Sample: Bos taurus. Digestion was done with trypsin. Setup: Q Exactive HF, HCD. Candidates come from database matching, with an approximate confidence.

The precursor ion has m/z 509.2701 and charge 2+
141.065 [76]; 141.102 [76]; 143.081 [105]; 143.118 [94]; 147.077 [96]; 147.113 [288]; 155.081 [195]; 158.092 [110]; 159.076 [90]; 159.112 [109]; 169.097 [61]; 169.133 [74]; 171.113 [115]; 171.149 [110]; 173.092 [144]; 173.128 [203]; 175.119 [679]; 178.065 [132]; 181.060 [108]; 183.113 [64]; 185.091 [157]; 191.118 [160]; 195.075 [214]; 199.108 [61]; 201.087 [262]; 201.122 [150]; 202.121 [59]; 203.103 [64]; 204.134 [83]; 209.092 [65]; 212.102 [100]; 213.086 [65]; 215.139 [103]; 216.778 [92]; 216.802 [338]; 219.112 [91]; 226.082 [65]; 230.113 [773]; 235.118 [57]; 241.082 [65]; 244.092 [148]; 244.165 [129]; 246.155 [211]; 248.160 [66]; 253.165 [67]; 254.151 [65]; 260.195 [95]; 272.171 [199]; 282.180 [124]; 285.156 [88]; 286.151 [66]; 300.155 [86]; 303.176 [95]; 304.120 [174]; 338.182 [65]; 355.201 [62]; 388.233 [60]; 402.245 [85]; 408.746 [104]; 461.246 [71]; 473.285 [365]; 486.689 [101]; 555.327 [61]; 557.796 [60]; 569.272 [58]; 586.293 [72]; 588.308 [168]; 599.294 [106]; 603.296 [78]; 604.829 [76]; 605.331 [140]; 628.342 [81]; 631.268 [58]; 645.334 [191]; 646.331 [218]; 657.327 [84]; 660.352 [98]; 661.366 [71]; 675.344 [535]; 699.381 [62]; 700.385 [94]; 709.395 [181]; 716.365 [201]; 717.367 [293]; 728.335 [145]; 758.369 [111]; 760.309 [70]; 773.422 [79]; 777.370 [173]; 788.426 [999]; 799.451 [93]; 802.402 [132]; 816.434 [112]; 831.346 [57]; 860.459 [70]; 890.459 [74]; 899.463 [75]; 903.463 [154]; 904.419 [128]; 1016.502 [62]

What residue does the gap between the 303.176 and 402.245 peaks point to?
Difference 99.069, in line with valine (V) (residue mass 99.068).

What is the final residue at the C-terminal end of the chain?
The residue is arginine (R).

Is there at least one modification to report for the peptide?
Nope.

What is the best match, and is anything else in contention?
TQLSDAVQR 0.99

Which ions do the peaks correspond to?
y1 at 175.119, y2 at 303.176, y3 at 402.245, y4 at 473.285, y5 at 588.308, y6 at 675.344, y7 at 788.426, b2 at 230.113, y1-NH3 at 158.092, y2-NH3 at 286.151, y6-H2O at 657.327, y8-NH3 at 899.463, b2-H2O at 212.102, b2-NH3 at 213.086, a2 at 202.121

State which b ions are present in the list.
b2.

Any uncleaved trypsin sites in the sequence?
No missed cleavages.

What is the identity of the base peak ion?
The ion y7 accounts for m/z 788.426: the last 7 residues (LSDAVQR), charge 1+.

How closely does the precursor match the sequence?
The calculated m/z equals 509.2698; accordingly, the error equals +0.6 ppm.